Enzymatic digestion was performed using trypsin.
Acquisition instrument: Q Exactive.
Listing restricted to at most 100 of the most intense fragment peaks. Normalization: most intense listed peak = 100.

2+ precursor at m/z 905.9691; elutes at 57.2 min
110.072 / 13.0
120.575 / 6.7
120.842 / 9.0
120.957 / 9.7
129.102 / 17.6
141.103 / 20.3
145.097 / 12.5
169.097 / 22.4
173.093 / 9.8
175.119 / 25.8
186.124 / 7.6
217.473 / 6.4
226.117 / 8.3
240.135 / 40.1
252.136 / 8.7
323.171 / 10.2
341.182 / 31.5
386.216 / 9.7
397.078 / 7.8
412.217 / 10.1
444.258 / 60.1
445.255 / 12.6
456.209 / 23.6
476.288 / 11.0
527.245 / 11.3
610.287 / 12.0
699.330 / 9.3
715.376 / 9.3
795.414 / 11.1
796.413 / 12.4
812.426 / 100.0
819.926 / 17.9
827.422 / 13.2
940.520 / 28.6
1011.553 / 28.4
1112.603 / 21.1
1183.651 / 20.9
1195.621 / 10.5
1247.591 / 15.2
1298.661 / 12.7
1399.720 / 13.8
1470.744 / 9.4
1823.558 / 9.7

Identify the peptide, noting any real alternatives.
ATPAATDATAKPAAEPATR, probability 0.99

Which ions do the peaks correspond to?
ion	m/z
y8	812.426
y4	444.258
int PAA	240.135
b4	341.182
y9	940.520
y10	1011.553
y1	175.119
int PAATD	456.209
int PA	169.097
y11	1112.603
y12	1183.651
int PA-28	141.103
y17^2	819.926
y14	1399.720
y13	1298.661
a2	145.097
b7-18	610.287
int PAATDA	527.245
y8-17	795.414
b4-18	323.171
b5	412.217
b2	173.093
y15	1470.744
y7	715.376
b8	699.330
b3-18	252.136

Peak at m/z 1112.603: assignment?
The peak at m/z 1112.603 comes from y11, that is, the last 11 residues (TAKPAAEPATR), charge 1+.

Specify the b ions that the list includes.
b2, b4, b5 and b8.

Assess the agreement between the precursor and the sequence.
The error is +0.9 ppm, given a calculated m/z of 905.9683.

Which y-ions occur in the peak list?
y1, y4, y7, y8, y9, y10, y11, y12, y13, y14, y15 and y17.